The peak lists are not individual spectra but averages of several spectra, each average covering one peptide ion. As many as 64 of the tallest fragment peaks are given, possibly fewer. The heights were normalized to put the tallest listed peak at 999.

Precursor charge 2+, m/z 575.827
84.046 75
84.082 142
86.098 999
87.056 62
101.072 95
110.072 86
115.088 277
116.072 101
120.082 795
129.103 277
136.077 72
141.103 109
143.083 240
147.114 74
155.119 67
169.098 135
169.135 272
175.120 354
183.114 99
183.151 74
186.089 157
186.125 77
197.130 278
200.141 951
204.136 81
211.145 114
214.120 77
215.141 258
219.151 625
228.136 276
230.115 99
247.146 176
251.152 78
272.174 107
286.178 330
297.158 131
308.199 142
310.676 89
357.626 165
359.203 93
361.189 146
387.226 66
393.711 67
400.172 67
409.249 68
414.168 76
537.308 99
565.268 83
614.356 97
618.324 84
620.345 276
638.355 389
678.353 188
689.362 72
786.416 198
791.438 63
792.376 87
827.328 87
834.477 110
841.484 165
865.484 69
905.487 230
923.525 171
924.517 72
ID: KLSPSTIGGYK
Match probability: 0.90
Modified residues: none | Calculated mass: 1149.6394 Da | Explained intensity: 23% | Backbone bonds with an ion: 4 of 10 | Order not shown by the fragments: K1-S5, I7-G9
Peak assignments: y1 (147.114), y5 (537.308), y6 (638.355), b6 (614.356), b9 (841.484), y1-H2O (129.103), y6-H2O (620.345), y6-H2O(2+) (310.676), b4-NH3 (409.249), immonium K-NH3 (84.082), immonium L/I (86.098), immonium Y (136.077)

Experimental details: Sample species: Escherichia coli. Fragmentation method: HCD.